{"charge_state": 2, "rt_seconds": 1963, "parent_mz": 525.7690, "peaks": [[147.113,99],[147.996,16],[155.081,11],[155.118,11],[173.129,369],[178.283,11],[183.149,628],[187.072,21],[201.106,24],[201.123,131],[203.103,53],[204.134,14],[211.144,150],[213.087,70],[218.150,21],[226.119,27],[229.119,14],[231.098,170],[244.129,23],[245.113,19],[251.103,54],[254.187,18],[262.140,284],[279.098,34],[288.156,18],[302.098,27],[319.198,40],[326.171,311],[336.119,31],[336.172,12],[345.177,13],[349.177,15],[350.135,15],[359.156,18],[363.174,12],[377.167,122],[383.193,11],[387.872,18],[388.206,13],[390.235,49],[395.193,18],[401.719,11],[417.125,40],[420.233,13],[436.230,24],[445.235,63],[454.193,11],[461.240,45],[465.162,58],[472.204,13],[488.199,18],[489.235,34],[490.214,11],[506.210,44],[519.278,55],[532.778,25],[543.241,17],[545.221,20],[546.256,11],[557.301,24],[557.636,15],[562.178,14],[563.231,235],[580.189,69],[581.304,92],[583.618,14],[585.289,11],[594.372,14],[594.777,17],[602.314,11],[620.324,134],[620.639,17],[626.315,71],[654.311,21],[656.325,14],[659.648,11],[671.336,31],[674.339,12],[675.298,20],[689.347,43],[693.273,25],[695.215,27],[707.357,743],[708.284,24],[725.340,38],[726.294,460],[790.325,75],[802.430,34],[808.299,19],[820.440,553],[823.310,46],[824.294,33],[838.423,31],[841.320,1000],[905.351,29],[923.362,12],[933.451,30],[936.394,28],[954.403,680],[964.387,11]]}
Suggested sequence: TEISEKESK (95%)
Calculated monoisotopic mass: 1049.5241 Da; Error: -0.6 ppm; Cleavages seen: 4 of 8; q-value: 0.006; Protein's organism: Homo sapiens; Neutral mass: 1049.523 Da
Identified fragments:
- y1+, 147.11
- y5+, 620.32
- y6+, 707.36
- y7+, 820.44
- b2+, 231.10
- y3-H2O+, 345.18
- y5-H2O+, 602.31
- y6-H2O+, 689.35
- y7-H2O+, 802.43
- y7-H2O++, 401.72
- b2-H2O+, 213.09
- b3-H2O+, 326.17
- a2+, 203.10

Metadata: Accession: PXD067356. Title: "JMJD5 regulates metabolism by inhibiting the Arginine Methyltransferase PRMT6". Organisms in this study: Homo sapiens and Mus musculus. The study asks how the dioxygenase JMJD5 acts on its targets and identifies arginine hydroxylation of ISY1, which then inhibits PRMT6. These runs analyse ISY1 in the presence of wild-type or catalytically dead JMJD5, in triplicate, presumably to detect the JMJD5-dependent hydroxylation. The proteins were cleaved with trypsin. Acquired on Orbitrap Fusion Lumos with HCD.